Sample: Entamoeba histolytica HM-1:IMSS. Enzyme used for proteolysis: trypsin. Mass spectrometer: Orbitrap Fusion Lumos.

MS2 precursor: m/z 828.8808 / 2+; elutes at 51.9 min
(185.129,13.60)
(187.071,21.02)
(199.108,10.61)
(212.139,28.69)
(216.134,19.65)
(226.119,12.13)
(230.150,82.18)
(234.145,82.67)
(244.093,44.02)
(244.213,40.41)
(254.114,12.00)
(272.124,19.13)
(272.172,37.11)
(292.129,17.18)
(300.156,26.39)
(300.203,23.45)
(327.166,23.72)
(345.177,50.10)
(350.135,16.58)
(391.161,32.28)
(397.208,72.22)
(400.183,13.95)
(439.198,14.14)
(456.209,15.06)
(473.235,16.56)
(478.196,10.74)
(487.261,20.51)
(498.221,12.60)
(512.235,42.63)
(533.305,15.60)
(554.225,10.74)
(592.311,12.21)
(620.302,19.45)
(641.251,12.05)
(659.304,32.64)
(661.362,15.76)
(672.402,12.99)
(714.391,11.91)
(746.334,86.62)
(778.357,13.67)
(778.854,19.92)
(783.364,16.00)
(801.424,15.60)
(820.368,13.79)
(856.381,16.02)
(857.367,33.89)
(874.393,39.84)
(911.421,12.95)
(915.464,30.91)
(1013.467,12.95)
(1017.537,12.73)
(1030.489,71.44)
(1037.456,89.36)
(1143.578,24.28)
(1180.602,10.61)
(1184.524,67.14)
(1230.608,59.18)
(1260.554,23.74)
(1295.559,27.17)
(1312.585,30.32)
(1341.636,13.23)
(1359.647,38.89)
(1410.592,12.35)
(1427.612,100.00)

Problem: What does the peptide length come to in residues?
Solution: Length: 13 residues.

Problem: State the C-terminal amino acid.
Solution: Lysine, K.

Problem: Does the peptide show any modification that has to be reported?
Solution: No, none.

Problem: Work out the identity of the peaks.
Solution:
  212.139 b2-H2O
  216.134 y2-H2O
  230.150 b2
  234.145 y2
  244.093 int DQ
  292.129 int YQ
  327.166 b3-H2O
  345.177 b3
  350.135 int SFD
  391.161 int DQF
  397.208 y3
  439.198 int QFY
  473.235 b4
  478.196 int QSFD
  512.235 y4
  554.225 int DQFY
  592.311 a5
  620.302 b5
  659.304 y5
  746.334 y6
  778.357 y12^2+
  778.854 y12^2+ isotope
  783.364 b6
  820.368 precursor-NH3^2+
  856.381 y7-H2O
  857.367 y7-NH3
  874.393 y7
  911.421 b7
  1037.456 y8
  1184.524 y9
  1260.554 b10
  1295.559 y10-NH3
  1312.585 y10
  1410.592 y11-NH3
  1427.612 y11

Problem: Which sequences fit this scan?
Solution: TKDQFYQSFDYSK (confidence 0.99)